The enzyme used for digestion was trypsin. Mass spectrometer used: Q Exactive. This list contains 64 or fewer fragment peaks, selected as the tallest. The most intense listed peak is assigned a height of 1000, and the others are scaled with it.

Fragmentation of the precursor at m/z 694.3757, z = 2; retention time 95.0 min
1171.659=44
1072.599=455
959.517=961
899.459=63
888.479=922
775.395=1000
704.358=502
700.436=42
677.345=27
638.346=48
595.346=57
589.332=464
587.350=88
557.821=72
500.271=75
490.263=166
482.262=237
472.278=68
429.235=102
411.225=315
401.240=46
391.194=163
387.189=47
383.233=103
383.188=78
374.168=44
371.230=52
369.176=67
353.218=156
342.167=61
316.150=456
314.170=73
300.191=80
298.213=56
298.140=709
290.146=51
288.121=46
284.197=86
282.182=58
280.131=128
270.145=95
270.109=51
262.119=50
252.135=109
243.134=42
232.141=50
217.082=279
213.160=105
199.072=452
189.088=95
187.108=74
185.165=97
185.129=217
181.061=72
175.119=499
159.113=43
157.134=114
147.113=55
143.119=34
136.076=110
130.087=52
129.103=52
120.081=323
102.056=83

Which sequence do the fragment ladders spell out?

With m/z 694.3757 and charge 2+, the precursor has a neutral mass of 1386.737 Da.

Start at 19.018 (water plus a proton) and follow the y series from the C-terminus:
y1 175.119: +156.101 = R
y2 290.146: +115.027 = D
y3 391.194: +101.048 = T
y4 490.263: +99.069 = V
y5 589.332: +99.069 = V
y6 704.358: +115.026 = D
y7 775.395: +71.037 = A
y8 888.479: +113.084 = L/I
y9 959.517: +71.038 = A
y10 1072.599: +113.082 = L/I
y11 1171.659: +99.060 = V
From the end of the y ladder to the whole peptide (MH+): 216.09 = tentatively D + T, or E + S, order unknown

b series, read from the N-terminus, starting from a proton (1.007):
b2 217.082: +216.075 = tentatively D + T, or E + S, order unknown
b3 316.150: +99.068 = V
b4 429.235: +113.085 = L/I
b5 500.271: +71.036 = A

Partial sequence: (216.075 Da)VLALADVVTDR. Any L could be I.

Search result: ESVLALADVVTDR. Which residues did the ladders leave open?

ES accounts for the 216.075 gap (calc. 216.075).
Whole peptide: calculated 1386.735 Da, measured 1386.737.

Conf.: 99%
Peak labels:
y1: 175.119
y2: 290.146
y3: 391.194
y4: 490.263
y5: 589.332
y6: 704.358
y7: 775.395
y8: 888.479
y9: 959.517
y10: 1072.599
y11: 1171.659
b2: 217.082
b3: 316.150
b4: 429.235
b5: 500.271
y3-NH3: 374.168
b2-H2O: 199.072
b3-H2O: 298.140
b4-H2O: 411.225
b5-H2O: 482.262
b6-H2O: 595.346
a1: 102.056
a2: 189.088
a4: 401.240
a5: 472.278
internal LA-CO: 157.134
internal SV-CO: 159.113
internal LA: 185.129
internal VL-CO: 185.165
internal SV: 187.108
internal VL: 213.160
internal SVL-H2O: 282.182
internal VLA: 284.197
internal LAL: 298.213
internal SVL: 300.191
internal DVV: 314.170
internal SVLA: 371.230